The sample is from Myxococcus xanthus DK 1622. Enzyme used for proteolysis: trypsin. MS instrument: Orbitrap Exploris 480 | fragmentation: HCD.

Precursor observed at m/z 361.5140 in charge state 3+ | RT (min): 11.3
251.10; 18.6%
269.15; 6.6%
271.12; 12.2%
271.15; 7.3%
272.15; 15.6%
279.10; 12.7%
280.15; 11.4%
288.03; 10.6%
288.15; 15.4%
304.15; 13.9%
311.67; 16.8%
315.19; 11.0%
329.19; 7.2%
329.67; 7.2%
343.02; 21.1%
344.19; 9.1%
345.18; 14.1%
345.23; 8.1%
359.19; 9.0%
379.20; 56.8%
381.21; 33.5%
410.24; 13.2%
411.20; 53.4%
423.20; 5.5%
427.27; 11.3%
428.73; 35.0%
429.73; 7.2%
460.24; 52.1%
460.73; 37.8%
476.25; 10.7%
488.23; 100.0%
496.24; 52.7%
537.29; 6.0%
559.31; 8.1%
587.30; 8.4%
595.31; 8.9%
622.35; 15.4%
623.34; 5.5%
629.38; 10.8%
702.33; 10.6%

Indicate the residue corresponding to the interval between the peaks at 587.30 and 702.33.
It works out to 115.03, which fits aspartate (D) (residue mass 115.03).

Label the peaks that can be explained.
y3 (381.21), y4 (496.24), y5 (595.31), y8 2+ (476.25), b2 (288.15), b3 (359.19), b4 (488.23), b5 (587.30), b6 (702.33), b2-NH3 (271.12)

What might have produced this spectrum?
MRAEVDYAK
Estimated confidence: almost certain